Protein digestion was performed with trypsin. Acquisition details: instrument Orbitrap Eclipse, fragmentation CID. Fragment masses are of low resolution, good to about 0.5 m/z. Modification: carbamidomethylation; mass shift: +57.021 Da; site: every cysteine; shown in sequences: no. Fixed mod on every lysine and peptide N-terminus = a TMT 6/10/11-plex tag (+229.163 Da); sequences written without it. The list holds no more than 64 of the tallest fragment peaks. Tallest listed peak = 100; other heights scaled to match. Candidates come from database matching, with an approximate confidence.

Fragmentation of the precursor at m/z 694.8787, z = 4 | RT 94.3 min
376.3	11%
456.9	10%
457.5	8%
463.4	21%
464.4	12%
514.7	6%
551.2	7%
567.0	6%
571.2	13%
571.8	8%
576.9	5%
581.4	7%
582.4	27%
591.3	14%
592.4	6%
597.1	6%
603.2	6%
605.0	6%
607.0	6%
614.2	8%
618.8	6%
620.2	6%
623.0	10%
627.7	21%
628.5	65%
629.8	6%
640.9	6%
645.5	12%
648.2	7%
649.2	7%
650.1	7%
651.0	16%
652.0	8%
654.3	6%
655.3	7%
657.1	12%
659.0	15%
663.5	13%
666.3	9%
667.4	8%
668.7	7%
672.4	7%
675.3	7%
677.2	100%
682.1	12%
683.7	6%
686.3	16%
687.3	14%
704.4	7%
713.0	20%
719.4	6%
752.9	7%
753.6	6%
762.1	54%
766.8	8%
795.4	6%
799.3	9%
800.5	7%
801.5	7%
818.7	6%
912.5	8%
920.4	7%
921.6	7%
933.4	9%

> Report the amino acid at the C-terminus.
Lysine, K.

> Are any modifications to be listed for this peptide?
Negative.

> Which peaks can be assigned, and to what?
  376.3 y1
  463.4 y2
  591.3 y3
  719.4 y4
  921.6 y6
  704.4 y10++
  762.1 y11++
  933.4 y14++
  686.3 b4
  799.3 b5
  912.5 b6
  592.4 y3 iso1

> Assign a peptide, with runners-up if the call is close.
1. VILMLLDNLDPNFQSDQQSK (0.99)

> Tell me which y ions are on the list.
y1, y2, y3, y4, y6, y10, y11 and y14.